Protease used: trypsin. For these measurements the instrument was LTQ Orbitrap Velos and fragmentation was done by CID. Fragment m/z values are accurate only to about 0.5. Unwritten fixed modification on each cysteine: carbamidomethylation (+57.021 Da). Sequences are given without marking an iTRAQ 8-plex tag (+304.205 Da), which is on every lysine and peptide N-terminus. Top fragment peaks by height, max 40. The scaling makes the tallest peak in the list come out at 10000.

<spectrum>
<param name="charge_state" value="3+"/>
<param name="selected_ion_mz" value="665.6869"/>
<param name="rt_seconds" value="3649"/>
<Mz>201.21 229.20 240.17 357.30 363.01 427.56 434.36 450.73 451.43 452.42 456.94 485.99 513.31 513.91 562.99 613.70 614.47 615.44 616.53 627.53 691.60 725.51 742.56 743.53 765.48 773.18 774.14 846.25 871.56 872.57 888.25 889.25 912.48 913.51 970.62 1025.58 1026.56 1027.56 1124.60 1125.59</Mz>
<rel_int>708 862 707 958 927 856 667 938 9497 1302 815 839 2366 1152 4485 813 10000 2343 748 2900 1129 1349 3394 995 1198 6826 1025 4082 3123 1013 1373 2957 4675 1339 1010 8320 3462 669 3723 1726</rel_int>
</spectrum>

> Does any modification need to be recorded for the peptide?
No, none to report.

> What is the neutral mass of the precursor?
First m/z − 1.00728, then × 3: 1994.039 Da.

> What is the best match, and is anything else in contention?
ESEDFIVEQYK (confidence 0.99)

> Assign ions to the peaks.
{"b1": 434.36, "y1": 451.43, "y1 iso1": 452.42, "b5²⁺": 456.94, "y5²⁺": 485.99, "b6²⁺": 513.31, "b7²⁺": 562.99, "y2": 614.47, "y2 iso1": 615.44, "b8²⁺": 627.53, "b9²⁺": 691.60, "y3-NH3": 725.51, "y3": 742.56, "y3 iso1": 743.53, "b4": 765.48, "b10²⁺": 773.18, "y4": 871.56, "y4 iso1": 872.57, "b5": 912.48, "b5 iso1": 913.51, "y5": 970.62, "b6": 1025.58, "b6 iso1": 1026.56, "b7": 1124.60, "b7 iso1": 1125.59}

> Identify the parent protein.
DNA replication licensing factor MCM6 (Mcm6, Q62724, Rattus norvegicus), residues 275 to 285.

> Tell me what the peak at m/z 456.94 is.
Peak at m/z 456.94, assigned b5²⁺: the first 5 residues (ESEDF), charge 2+.

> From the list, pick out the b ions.
b1, b4, b5, b6, b7, b8, b9 and b10.